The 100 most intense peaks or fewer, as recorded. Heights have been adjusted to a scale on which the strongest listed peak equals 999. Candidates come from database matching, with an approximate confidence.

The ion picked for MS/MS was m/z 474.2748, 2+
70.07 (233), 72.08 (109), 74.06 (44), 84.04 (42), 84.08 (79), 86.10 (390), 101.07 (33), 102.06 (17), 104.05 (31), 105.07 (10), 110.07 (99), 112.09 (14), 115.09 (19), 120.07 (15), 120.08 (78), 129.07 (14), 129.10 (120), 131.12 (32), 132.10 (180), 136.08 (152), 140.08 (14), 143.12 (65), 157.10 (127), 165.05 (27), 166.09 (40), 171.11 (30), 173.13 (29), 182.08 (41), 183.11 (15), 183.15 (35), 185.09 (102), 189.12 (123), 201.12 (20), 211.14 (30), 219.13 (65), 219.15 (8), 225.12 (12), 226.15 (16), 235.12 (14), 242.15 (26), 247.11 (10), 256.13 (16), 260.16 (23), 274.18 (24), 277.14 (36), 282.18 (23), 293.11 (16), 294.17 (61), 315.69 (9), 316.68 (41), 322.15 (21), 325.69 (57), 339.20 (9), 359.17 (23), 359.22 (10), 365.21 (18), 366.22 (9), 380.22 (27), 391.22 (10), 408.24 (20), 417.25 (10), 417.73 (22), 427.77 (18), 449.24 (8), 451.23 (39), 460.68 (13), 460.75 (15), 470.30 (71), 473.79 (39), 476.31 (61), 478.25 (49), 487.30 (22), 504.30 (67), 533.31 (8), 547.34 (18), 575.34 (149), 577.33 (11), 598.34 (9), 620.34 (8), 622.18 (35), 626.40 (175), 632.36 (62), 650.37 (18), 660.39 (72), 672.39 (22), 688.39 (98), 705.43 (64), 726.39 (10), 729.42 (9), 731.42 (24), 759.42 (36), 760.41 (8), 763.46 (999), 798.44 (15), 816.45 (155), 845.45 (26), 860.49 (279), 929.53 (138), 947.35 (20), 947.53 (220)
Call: SPHRPLAGL (0.99)
PTMs: none | Theoretical neutral mass: 946.5348 Da | Share of listed intensity explained: 55% | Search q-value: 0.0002 | Protein: Man(5)GlcNAc(2)-PP-dolichol translocation protein RFT1 (RFT1, Q96AA3) | Protein positions: 457-465 | Neutral mass: 946.535 Da | Residues whose order the peaks leave open: S1-P2, P5-L6
Ion assignments: 132.10 y1 | 189.12 y2 | 260.16 y3 | 470.30 y5 | 626.40 y6 | 763.46 y7 | 185.09 b2 | 322.15 b3 | 478.25 b4 | 688.39 b6 | 759.42 b7 | 380.22 b7++ | 816.45 b8 | 171.11 y2-H2O | 242.15 y3-H2O | 798.44 b8-H2O | 157.10 a2 | 660.39 a6 | 101.07 AG-CO internal | 129.07 AG internal | 183.15 PL-CO internal | 211.14 PL internal | 235.12 PH internal | 282.18 PLA internal | 294.17 HR internal | 339.20 PLAG internal | 391.22 PHR internal | 504.30 HRPL internal | 672.39 PHRPLA internal | 70.07 imm. P | 86.10 imm. L/I | 110.07 imm. H | 112.09 imm. R-NH3

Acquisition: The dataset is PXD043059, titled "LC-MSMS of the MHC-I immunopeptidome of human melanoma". Material from Homo sapiens was analysed. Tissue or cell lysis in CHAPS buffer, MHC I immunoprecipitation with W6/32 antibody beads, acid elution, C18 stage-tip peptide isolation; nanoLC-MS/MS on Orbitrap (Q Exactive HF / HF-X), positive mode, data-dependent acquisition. Conditions of this sample: extract: MHC class I immunoprecipitated peptides. Enzyme: none (no digestion step).